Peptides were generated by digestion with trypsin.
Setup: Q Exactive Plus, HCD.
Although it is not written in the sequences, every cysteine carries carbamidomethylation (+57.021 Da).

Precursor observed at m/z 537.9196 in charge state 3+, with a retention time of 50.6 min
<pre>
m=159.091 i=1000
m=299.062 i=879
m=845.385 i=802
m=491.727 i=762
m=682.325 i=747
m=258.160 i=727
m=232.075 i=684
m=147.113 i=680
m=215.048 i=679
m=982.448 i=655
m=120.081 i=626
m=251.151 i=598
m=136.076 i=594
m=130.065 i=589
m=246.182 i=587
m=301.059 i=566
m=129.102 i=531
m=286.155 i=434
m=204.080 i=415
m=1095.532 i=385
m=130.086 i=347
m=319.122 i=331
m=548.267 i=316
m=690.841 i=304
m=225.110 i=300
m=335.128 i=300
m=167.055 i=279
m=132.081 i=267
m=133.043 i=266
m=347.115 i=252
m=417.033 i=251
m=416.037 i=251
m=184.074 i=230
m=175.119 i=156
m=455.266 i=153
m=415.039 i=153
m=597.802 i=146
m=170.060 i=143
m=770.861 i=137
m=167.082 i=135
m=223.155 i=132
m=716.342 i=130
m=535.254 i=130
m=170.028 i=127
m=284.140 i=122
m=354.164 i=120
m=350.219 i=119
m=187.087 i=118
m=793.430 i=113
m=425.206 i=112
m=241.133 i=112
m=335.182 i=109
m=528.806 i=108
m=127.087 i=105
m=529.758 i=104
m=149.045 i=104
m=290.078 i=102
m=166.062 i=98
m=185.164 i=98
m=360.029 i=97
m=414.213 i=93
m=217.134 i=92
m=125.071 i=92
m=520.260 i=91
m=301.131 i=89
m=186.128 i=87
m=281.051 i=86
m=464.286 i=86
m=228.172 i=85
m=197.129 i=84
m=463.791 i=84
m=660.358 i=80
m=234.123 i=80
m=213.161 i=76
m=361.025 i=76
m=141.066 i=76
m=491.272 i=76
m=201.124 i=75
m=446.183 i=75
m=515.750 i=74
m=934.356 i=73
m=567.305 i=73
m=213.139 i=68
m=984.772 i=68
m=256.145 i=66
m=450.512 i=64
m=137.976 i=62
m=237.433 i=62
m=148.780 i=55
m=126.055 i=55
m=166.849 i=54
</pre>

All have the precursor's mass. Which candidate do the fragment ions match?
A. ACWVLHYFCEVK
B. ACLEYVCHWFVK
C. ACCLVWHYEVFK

Candidate A.

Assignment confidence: firm
Annotated peaks:
ion	m/z
immonium F	120.081
y1-H2O+	129.102
y1-NH3+	130.086
immonium C(cam)	133.043
immonium Y	136.076
y1+	147.113
immonium W	159.091
VL-CO internal	185.164
a2+	204.080
VL internal	213.161
LH-CO internal	223.155
y2-H2O+	228.172
b2+	232.075
y2+	246.182
LH internal	251.151
WV-CO internal	258.160
WV internal	286.155
HY internal	301.131
CW-CO internal	319.122
CW internal	347.115
VLH internal	350.219
LHY internal	414.213
CWV internal	446.183
y7++	491.727
y4+	535.254
y8++	548.267
y9++	597.802
y5+	682.325
y10++	690.841
y11++	770.861
y6+	845.385
y7+	982.448
y8+	1095.532